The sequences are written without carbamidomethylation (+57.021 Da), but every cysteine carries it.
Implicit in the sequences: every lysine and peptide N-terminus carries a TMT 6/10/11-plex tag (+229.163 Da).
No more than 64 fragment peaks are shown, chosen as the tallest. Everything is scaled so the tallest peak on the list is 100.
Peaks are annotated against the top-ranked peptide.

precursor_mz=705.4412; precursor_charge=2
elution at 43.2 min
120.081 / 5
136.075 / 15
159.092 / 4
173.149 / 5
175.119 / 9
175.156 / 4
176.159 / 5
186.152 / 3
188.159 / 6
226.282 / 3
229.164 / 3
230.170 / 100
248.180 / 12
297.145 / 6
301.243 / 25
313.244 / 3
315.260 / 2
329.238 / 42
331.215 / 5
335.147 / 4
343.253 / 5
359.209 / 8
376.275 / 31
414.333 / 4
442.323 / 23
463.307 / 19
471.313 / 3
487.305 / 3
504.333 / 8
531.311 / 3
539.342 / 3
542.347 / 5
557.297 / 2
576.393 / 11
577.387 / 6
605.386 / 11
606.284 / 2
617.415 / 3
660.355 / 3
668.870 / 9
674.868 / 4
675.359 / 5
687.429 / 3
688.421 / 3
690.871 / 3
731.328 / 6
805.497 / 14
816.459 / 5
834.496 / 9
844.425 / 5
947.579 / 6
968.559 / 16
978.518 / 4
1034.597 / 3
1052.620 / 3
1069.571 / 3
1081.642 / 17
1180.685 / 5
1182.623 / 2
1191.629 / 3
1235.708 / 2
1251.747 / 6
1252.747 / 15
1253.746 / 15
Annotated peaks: imm. Y (136.075); whole tag (230.170); a1+ (301.243); b1+ (329.238); y1+ (376.275); a2+ (414.333); b2+ (442.323); y2+ (463.307); y3+ (576.393); a3+ (577.387); b3+ (605.386); y4-NH3+ (687.429); b4-H2O+ (688.421); y5+ (805.497); b5+ (834.496); b6+ (947.579); y6+ (968.559); b7+ (1034.597); y7+ (1081.642)
Candidates:
* VIYTQLSK	near certain, 99%
PTMs: only the fixed ones
Calculated monoisotopic mass: 1408.8695 Da
Mass error: -1.2 ppm
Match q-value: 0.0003
Source protein: Inhibitor of nuclear factor kappa-B kinase subunit beta (IKBKB, O14920)
Residues: 607-614
Order not fixed by the main ion series: T4-Q5

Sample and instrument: Source species: Homo sapiens. Conditions of this sample: strain: SaOS-2; material: osteosarcoma cells; tmt mix: MST4 overexpression and empty vector control, three replicates each. The protease here was trypsin. Note that the data were acquired on Orbitrap Fusion with HCD fragmentation.